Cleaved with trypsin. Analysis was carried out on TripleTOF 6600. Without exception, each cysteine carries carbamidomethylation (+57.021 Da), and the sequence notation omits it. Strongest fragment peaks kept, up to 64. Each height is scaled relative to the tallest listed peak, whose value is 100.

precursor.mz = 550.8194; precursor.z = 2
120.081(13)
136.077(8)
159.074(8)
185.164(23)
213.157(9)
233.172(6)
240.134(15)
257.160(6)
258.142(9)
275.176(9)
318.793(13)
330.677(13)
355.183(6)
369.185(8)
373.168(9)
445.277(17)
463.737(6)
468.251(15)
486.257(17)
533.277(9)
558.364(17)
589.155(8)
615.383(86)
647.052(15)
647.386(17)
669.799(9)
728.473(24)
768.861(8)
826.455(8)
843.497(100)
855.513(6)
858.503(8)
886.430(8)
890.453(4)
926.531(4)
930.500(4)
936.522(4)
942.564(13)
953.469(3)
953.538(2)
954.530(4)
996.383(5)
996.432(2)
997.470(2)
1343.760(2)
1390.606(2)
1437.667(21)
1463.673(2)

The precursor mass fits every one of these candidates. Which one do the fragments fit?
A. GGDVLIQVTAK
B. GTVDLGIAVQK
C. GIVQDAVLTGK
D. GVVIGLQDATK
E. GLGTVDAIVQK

B
The number of matched b and y ions is 1 for A, 13 for B, 1 for C, 1 for D and 4 for E.

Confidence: 0.99
Annotated peaks:
843.497,y8
615.383,y6
728.473,y7
445.277,y4
486.257,b5
558.364,y5
240.134,b3-H2O
468.251,b5-H2O
942.564,y9
258.142,b3
275.176,y2
373.168,b4
159.074,b2
826.455,b9
257.160,y2-H2O
926.531,a10
936.522,b10-H2O
954.530,b10